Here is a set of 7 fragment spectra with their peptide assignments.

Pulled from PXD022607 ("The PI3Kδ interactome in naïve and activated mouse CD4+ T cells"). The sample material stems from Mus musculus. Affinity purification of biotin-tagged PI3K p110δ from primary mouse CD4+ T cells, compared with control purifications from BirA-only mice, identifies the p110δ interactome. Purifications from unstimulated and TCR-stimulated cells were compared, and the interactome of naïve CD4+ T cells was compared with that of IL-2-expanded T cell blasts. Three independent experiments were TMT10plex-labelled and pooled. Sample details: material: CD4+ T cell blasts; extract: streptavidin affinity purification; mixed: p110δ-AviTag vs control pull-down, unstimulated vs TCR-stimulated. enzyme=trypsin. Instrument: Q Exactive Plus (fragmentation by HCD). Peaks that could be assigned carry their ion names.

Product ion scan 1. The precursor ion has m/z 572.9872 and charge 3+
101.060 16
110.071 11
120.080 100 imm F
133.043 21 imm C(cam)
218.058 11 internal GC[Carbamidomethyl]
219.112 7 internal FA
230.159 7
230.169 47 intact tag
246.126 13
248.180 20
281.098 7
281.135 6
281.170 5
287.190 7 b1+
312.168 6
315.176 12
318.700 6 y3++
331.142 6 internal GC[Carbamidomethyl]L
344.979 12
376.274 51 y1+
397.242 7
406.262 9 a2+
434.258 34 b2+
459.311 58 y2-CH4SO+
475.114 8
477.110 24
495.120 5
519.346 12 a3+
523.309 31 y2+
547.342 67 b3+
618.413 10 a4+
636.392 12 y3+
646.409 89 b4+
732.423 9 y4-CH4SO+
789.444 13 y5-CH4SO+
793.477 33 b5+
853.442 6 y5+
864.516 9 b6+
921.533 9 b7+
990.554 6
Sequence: [TMT6plex]-GFLVFAGC[Carbamidomethyl]LM[Oxidation]K[TMT6plex] (99%)
PTMs: a TMT 6/10/11-plex tag on the N-terminus, carbamidomethylation on C8, oxidation on M10 and a TMT 6/10/11-plex tag on K11
Calculated monoisotopic mass: 1715.9509 Da
Error: -6.4 ppm
Share of listed intensity explained: 80%
From protein: D-beta-hydroxybutyrate dehydrogenase, mitochondrial (Bdh1, Q80XN0)

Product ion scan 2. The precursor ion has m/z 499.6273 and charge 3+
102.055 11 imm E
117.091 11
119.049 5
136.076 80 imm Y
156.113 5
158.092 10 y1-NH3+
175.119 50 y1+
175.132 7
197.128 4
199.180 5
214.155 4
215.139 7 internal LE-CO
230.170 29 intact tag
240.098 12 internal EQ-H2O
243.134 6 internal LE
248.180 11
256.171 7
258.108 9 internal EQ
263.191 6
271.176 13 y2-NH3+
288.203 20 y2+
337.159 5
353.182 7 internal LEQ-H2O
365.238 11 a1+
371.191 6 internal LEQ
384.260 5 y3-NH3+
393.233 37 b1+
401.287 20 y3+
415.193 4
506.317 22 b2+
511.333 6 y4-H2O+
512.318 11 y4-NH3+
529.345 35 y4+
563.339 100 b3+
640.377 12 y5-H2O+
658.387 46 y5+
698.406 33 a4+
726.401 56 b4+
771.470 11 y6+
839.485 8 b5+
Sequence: [TMT6plex]-YLGYLEQLLR (99%)
PTMs: a TMT 6/10/11-plex tag on the N-terminus
Calculated monoisotopic mass: 1495.8602 Da
Error: -0.1 ppm
Share of listed intensity explained: 90%
From protein: Alpha-S1-casein (CSN1S1, P02662)

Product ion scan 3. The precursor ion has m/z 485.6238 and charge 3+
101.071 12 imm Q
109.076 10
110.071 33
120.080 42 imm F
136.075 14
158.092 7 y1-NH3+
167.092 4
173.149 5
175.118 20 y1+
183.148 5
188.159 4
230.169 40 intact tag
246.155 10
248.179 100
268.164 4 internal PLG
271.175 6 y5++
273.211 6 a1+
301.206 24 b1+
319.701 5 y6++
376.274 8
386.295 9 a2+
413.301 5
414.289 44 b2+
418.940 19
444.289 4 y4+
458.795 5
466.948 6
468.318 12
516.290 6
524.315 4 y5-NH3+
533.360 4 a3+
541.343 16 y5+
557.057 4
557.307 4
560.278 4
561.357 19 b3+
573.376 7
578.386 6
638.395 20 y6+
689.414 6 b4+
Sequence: [TMT6plex]-AIFQQPPLGVR (99%)
PTMs: a TMT 6/10/11-plex tag on the N-terminus
Calculated monoisotopic mass: 1453.8608 Da
Error: -7.7 ppm
Share of listed intensity explained: 52%

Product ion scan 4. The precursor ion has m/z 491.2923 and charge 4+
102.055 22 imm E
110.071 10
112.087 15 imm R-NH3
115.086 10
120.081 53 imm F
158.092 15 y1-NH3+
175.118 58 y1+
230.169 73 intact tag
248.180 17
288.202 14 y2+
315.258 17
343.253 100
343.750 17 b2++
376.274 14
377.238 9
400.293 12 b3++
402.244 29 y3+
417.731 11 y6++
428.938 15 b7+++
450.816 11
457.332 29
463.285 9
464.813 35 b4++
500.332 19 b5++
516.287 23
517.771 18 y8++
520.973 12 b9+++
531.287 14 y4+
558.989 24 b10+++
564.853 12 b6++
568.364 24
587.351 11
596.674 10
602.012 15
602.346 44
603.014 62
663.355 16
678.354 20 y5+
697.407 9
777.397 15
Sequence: [TMT6plex]-VK[TMT6plex]LEAERFENLR (99%)
PTMs: a TMT 6/10/11-plex tag on the N-terminus and a TMT 6/10/11-plex tag on K2
Calculated monoisotopic mass: 1961.1464 Da
Error: -3.2 ppm
Share of listed intensity explained: 52%
From protein: Serine--tRNA ligase, cytoplasmic (Sars1, P26638)

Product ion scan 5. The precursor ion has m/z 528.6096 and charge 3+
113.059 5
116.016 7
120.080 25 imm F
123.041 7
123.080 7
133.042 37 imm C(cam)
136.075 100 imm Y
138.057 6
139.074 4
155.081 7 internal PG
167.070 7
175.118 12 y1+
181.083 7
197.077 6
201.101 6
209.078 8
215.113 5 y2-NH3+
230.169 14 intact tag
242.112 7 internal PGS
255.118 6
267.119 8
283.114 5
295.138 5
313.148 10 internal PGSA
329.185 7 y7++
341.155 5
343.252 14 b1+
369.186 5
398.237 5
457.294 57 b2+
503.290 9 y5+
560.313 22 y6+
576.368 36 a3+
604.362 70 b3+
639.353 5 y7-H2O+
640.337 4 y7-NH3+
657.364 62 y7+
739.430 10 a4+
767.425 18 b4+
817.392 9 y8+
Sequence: [TMT6plex]-INFYC[Carbamidomethyl]PGSALGR (99%)
PTMs: a TMT 6/10/11-plex tag on the N-terminus and carbamidomethylation on C5
Calculated monoisotopic mass: 1582.8129 Da
Error: -3.7 ppm
Share of listed intensity explained: 84%

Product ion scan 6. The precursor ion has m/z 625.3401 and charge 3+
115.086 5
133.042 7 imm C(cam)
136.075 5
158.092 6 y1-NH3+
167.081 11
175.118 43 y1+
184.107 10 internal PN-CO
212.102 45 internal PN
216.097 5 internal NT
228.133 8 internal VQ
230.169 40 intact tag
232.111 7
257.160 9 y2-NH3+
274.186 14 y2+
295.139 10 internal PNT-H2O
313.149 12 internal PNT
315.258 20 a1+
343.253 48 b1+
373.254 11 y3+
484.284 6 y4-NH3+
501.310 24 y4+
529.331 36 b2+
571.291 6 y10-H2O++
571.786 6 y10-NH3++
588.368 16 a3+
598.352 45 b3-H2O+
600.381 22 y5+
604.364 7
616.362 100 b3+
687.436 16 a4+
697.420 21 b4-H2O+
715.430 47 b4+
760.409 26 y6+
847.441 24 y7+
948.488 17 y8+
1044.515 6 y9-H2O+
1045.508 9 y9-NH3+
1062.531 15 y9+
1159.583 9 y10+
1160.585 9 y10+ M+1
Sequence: [TMT6plex]-IWSVPNTSC[Carbamidomethyl]VQVVR (99%)
PTMs: a TMT 6/10/11-plex tag on the N-terminus and carbamidomethylation on C9
Calculated monoisotopic mass: 1873.0083 Da
Error: -5.2 ppm
Share of listed intensity explained: 96%
From protein: Pre-mRNA-processing factor 19 (Prpf19, Q99KP6)

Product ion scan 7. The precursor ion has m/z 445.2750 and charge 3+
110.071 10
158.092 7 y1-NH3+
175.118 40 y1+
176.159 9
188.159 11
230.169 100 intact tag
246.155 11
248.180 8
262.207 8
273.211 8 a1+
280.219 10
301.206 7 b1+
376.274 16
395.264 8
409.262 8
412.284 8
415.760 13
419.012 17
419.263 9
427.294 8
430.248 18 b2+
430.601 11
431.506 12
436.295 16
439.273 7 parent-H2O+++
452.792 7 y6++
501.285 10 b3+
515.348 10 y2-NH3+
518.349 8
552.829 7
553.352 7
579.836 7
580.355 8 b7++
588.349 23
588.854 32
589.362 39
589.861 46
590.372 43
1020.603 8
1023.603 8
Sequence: [TMT6plex]-AEATTVK[TMT6plex]R (95%)
PTMs: a TMT 6/10/11-plex tag on the N-terminus and a TMT 6/10/11-plex tag on K7
Calculated monoisotopic mass: 1332.8131 Da
Error: -7.4 ppm
Share of listed intensity explained: 34%
From protein: High mobility group protein 2-like 1 (Hmgxb4, Q80Y32)